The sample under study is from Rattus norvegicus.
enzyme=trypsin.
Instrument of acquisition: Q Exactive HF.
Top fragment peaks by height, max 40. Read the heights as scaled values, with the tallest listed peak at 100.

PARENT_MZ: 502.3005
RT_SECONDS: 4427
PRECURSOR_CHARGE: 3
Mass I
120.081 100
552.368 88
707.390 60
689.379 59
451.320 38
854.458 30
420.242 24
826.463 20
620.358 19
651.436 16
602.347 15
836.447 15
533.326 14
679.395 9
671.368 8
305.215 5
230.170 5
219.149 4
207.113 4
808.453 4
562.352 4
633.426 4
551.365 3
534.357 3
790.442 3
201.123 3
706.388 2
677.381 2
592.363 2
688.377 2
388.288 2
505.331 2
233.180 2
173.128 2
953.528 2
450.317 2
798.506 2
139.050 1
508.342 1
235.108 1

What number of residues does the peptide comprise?
8 residues in total.

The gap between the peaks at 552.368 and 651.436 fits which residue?
Measured gap 99.068 versus residue mass 99.068: a match to valine (V).

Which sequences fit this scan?
(tmtpro)-DLSSFVTK(tmtpro)
Est. probability: 99%
Alternatives: none

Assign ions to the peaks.
  120.081 immonium F
  173.128 internal-LS-CO
  201.123 internal-LS
  207.113 internal-SF-CO
  235.108 internal-SF
  305.215 tag ion
  420.242 b1
  451.320 y1
  505.331 a2
  533.326 b2
  534.357 y2-H2O
  552.368 y2
  592.363 a3
  602.347 b3-H2O
  620.358 b3
  633.426 y3-H2O
  651.436 y3
  679.395 a4
  689.379 b4-H2O
  707.390 b4
  798.506 y4
  826.463 a5
  836.447 b5-H2O
  854.458 b5
  953.528 b6

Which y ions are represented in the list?
y1, y2, y3 and y4.

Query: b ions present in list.
b1, b2, b3, b4, b5 and b6.

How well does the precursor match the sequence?
Against the calculated m/z of 502.3004, the error is +0.2 ppm.

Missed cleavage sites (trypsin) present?
Missed sites: 0.